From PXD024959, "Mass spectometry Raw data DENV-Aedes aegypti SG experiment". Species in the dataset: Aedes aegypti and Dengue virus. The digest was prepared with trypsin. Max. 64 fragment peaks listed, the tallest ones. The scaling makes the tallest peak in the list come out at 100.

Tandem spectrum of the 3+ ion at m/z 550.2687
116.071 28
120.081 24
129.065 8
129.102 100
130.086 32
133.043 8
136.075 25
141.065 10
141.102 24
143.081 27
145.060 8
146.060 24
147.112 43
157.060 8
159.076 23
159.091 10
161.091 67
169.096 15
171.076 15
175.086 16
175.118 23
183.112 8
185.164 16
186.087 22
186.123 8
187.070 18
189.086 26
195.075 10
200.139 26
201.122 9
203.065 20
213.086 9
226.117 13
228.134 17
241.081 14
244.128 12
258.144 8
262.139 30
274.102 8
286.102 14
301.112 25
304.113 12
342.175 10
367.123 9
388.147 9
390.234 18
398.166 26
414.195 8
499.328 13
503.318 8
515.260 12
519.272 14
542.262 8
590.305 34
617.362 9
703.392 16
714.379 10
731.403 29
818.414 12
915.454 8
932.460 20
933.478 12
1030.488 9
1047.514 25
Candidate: TSDANINW(ox)NNLKDK
Match confidence: very likely, 90%
Mass error: -0.6 ppm; Explained intensity: 47%; Backbone bonds with an ion: 10 of 13; Source protein: Serotransferrin (TF, Q29443); Residues whose order the peaks leave open: T1-S2, A4-I6
Identified fragments:
  129.102 y(1)-H2O
  130.086 y(1)-NH3
  147.112 y(1)
  159.091 immonium W
  161.091 a(2)
  171.076 b(2)-H2O
  189.086 b(2)
  244.128 y(2)-H2O
  262.139 y(2)
  274.102 internal-SDA
  286.102 b(3)-H2O
  301.112 internal-DAN
  304.113 b(3)
  342.175 internal-NIN
  388.147 internal-SDAN
  390.234 y(3)
  414.195 internal-DANI
  503.318 y(4)
  515.260 y(8)-H2O(2+)
  617.362 y(5)
  714.379 y(6)-NH3
  731.403 y(6)
  933.478 y(7)
  1030.488 y(8)-NH3
  1047.514 y(8)